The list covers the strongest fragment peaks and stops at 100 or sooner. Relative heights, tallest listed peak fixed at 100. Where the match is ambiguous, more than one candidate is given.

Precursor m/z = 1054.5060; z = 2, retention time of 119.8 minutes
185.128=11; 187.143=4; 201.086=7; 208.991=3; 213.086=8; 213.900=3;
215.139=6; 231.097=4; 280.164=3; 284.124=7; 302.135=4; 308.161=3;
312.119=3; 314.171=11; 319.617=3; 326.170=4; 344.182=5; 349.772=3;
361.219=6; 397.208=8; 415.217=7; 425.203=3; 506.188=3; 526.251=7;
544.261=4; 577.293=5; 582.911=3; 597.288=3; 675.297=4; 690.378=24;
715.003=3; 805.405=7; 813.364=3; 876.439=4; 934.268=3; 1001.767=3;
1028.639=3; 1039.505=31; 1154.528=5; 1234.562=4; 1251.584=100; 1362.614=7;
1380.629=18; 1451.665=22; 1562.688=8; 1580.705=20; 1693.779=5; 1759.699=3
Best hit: LAETLEAEPDYADLSESVR
Estimated confidence: very strong
PTMs: none; Chemical formula: C90H142N22O36; Error: +0.8 ppm; Explained intensity: 85%; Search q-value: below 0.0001; Organism: Chlorobaculum tepidum; Stretches of unproven order: L1-A2, S15-E16, S17-R19
Matched peaks:
- 185.128: b2+
- 187.143: internal-TL-CO
- 201.086: internal-AE
- 213.086: internal-PD
- 215.139: internal-TL
- 231.097: internal-ET
- 284.124: internal-AET-H2O
- 302.135: internal-AET
- 314.171: b3+
- 326.170: internal-ETL-H2O
- 344.182: internal-ETL
- 361.219: y3+
- 397.208: b4-H2O+
- 415.217: b4+
- 577.293: y5+
- 675.297: internal-PDYADL
- 690.378: y6+
- 805.405: y7+
- 876.439: y8+
- 1039.505: y9+
- 1154.528: y10+
- 1234.562: y11-NH3+
- 1251.584: y11+
- 1362.614: y12-H2O+
- 1380.629: y12+
- 1451.665: y13+
- 1562.688: y14-H2O+
- 1580.705: y14+
- 1693.779: y15+

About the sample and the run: In terms of species, the sample is from Chlorobaculum tepidum TLS. Recorded for this sample: material: whole cell lysate; time: 40 hours post incubation. The digest was prepared with trypsin. Ions fragmented via HCD.